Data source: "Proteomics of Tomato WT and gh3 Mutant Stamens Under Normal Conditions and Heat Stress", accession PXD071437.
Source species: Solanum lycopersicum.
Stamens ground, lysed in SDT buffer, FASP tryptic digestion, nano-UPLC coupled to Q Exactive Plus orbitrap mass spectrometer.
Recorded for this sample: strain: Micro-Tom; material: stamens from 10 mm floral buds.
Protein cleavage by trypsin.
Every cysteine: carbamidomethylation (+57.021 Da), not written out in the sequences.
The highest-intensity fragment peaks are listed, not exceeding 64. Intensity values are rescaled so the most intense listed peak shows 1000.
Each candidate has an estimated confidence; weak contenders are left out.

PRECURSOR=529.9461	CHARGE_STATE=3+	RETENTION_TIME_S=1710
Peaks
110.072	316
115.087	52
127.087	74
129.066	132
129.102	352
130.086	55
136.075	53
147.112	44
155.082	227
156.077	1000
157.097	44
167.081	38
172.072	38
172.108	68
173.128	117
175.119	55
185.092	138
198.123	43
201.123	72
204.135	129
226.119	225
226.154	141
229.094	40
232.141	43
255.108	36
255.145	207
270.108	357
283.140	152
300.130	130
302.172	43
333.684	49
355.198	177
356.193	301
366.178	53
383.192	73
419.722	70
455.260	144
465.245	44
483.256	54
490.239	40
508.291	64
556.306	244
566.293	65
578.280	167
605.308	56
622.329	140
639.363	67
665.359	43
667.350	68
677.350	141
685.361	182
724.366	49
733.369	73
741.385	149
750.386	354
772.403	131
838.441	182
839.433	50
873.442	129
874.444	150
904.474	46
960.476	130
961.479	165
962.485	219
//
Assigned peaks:
* 156.077 = y1
* 750.386 = b8
* 110.072 = immonium H
* 356.193 = y3
* 556.306 = y5
* 155.082 = internal GP
* 226.119 = internal PQ
* 255.145 = y2
* 838.441 = y8
* 283.140 = internal QPG
* 741.385 = y7
* 455.260 = y4
* 226.154 = internal PK
* 622.329 = b7
* 129.066 = b2
* 300.130 = b4
* 173.128 = internal TV-CO
* 127.087 = internal GP-CO
* 733.369 = b8-NH3
* 201.123 = internal TV
* 419.722 = y8^2
* 667.350 = b14^2
* 605.308 = b7-NH3
* 483.256 = internal PGQTV
* 724.366 = y7-NH3
* 333.684 = y6-H2O^2
* 904.474 = b10
* 198.123 = internal PQ-CO
* 302.172 = internal TVT
* 229.094 = internal GNG
* 172.072 = internal GN
Candidates:
1) AGNGPKPQPGQTVTVH [confident]
Modified residues: none
Molecular formula: C68H110N22O22
Precursor error: -0.0 ppm
Cleavages seen: 11 of 15
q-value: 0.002
Species: Solanum lycopersicum
Specificity: one end was not made by the enzyme
Order not shown by the fragments: A1-G2, N3-G4, P5-P7